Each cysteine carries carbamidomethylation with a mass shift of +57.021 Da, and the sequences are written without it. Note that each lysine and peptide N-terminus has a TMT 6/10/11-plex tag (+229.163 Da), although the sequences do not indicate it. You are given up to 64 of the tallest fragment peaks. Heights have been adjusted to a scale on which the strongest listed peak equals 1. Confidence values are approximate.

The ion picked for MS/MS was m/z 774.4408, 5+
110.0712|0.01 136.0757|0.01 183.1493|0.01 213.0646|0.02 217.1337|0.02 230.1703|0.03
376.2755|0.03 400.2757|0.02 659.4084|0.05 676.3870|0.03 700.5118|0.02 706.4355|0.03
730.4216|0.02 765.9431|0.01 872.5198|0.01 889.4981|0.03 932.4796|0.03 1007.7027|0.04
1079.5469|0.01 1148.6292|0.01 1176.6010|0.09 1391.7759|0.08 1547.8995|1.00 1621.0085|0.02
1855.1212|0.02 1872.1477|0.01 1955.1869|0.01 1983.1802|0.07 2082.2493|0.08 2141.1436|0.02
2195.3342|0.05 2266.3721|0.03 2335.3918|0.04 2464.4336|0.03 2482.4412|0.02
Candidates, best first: {"KLPPLPSLTSQPHQVLASEPIPFSDLQQVSR": 0.90}
Chemical formula: C170[13C]8H289N43[15N]2O50; Mass error: +0.3 ppm; Explained intensity: 31%; Bond coverage: 13 of 30; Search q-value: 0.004; Source protein: Ragulator complex protein LAMTOR1 (LAMTOR1, Q6IAA8); Residues: 104-134; Species: Homo sapiens; Order not shown by the fragments: K1-L2, P3-L5, P6-Q11, P12-H13, S18-E19, P20-I21, S24-D25, L26-R31
Fragment assignments: y6 at 730.4216, y8 at 932.4796, y9 at 1079.5469, y10 at 1176.6010, b2 at 700.5118, b5 at 1007.7027, b11 at 1621.0085, b13 at 1855.1212, b14 at 1983.1802, b15 at 2082.2493, b16 at 2195.3342, b17 at 2266.3721, b19 at 2482.4412, b18-H2O at 2335.3918, b19-H2O at 2464.4336, a14 at 1955.1869, immonium H at 110.0712, whole tag at 230.1703

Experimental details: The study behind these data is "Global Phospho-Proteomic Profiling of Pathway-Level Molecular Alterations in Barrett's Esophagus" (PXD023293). Sample organism: Homo sapiens. Conditions of this sample: material: esophageal biopsy; multiplexed: Barrett's esophagus, paired adjacent normal and non-Barrett's control biopsies. The protease used was trypsin. The peptides were measured on Q Exactive HF-X. Where isotope peaks gave a fragment's charge, it was converted to its singly charged m/z.